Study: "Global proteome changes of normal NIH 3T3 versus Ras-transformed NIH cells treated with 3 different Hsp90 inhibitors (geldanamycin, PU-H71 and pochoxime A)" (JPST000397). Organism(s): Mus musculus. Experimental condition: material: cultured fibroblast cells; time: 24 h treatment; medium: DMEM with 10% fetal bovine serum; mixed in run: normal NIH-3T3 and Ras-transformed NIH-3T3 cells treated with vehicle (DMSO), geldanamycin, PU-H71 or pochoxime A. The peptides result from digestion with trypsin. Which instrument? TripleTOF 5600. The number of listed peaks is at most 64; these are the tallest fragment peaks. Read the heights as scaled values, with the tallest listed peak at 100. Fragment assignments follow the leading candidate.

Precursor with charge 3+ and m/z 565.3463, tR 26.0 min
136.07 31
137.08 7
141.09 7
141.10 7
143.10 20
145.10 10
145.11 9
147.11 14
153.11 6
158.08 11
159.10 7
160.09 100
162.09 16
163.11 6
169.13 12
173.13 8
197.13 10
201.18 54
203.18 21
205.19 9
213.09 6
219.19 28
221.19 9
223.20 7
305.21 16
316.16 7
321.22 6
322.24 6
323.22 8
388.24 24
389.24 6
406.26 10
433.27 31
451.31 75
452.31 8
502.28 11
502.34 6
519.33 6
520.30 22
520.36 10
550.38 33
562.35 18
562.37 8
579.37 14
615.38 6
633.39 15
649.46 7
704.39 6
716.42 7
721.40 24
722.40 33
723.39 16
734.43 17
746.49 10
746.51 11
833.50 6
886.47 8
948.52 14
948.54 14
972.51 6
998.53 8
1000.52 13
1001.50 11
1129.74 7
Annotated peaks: y1 = 451.31; y2 = 550.38; y3 = 649.46; y4 = 746.51; b1 = 433.27; b2 = 520.30; b3 = 633.39; b4 = 734.43; b5 = 833.50; b6 = 948.52; y8-NH3(2+) = 579.37; b3-H2O = 615.38; b4-H2O = 716.42; cleaved tag = 305.21
Peptide candidates:
1) [+304.2054]-QSLTVDPVVK[+304.2054] | 99%
Modifications: an iTRAQ 8-plex tag on the N-terminus and an iTRAQ 8-plex tag on K10 | Formula: C62[13C]14H132N18[15N]2O22 | Matched intensity: 28% | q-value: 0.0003 | Protein match: Heat shock 70 kDa protein 4 (Hspa4, Q61316) | Residues: 756-765 | Precursor neutral mass: 1693.017 Da | Order not shown by the fragments: none